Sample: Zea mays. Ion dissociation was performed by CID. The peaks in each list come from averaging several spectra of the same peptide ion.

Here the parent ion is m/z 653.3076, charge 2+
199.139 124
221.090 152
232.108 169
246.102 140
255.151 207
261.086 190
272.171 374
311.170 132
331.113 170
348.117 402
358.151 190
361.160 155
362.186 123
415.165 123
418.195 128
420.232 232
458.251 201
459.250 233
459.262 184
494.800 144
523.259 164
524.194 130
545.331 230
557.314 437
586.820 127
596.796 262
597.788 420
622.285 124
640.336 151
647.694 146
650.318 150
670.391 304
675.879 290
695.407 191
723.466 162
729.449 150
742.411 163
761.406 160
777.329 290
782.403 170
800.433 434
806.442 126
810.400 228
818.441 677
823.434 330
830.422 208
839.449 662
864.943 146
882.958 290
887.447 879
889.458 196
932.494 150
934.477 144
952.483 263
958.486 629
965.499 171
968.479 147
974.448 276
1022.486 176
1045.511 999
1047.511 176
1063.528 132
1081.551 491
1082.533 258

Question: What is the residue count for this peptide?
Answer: Peptide length = 11 residues.

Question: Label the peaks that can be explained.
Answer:
  272.171 y2 +PR
  458.251 y3 +W
  557.314 y4 +V
  670.391 y5 +L
  830.422 y6 +C[+57.0215]
  887.447 y7 +G
  958.486 y8 +A
  1045.511 y9 +S
  523.259 y9 2+
  261.086 b2 +ME
  348.117 b3 +S

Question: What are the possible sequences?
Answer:
  MESAGC[+57.0215]LVWPR - confident, 99%

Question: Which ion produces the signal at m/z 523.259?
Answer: You are looking at y9 2+ at m/z 523.259, which corresponds to the last 9 residues (SAGCLVWPR), charge 2+.

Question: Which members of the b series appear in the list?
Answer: b2 and b3.